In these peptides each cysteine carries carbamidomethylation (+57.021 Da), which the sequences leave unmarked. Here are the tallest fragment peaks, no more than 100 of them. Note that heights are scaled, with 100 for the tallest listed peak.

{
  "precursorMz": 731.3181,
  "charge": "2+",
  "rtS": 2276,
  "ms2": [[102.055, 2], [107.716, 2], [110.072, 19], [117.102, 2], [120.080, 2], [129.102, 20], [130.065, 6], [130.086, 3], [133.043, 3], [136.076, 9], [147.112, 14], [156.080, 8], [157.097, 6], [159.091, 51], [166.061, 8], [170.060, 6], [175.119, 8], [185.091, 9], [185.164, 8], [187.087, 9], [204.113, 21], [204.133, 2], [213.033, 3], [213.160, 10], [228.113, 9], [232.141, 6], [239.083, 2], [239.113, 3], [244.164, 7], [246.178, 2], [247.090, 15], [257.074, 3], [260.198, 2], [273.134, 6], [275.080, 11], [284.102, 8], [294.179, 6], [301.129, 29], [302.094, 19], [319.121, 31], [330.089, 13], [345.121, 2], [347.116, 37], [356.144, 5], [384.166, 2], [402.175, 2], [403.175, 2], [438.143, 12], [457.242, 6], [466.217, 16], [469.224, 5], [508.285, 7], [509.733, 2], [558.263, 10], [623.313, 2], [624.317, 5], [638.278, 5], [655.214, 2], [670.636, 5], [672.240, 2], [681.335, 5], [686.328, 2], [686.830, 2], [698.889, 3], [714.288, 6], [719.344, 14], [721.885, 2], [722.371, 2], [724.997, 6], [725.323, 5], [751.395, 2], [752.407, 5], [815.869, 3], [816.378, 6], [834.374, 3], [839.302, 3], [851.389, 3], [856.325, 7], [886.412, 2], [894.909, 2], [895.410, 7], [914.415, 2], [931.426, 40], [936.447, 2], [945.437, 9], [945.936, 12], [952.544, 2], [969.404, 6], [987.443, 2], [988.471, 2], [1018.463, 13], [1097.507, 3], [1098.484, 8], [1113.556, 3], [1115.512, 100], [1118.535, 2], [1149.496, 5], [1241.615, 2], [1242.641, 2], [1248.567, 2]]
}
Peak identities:
- 147.112: y1 +K
- 260.198: y2 +I
- 719.344: y6
- 834.374: y7 +D
- 931.426: y8 +P
- 466.217: y8 2+
- 1018.463: y9 +S
- 509.733: y9 2+
- 1115.512: y10 +P
- 558.263: y10 2+
- 638.278: y11 2+ +C
- 347.116: b2 +WC
- 129.102: y1-H2O
- 130.086: y1-NH3
- 1097.507: y10-H2O
- 1098.484: y10-NH3
- 319.121: a2
- 157.097: internal PS-CO
- 185.091: internal PS
- 275.080: internal CN
- 345.121: internal CPS
- 672.240: internal PDCNNA
- 133.043: imm C(cam)
- 159.091: imm W
Possible sequences:
1. WCPSPDCNNAIK: near certain
Modified residues: only the fixed ones; Molecular formula: C61H92N18O20S2; Mass error: +2.7 ppm; Cleavages seen: 8 of 11; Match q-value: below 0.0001; Observed mass: 1460.622 Da

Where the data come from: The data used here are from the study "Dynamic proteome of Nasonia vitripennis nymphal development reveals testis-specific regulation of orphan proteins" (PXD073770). The sample was prepared from Nasonia vitripennis. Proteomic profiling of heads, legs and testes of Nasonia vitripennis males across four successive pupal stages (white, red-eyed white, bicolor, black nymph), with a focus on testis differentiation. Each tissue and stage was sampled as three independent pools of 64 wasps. The proteins had been digested by trypsin. Instrument used: Q Exactive HF.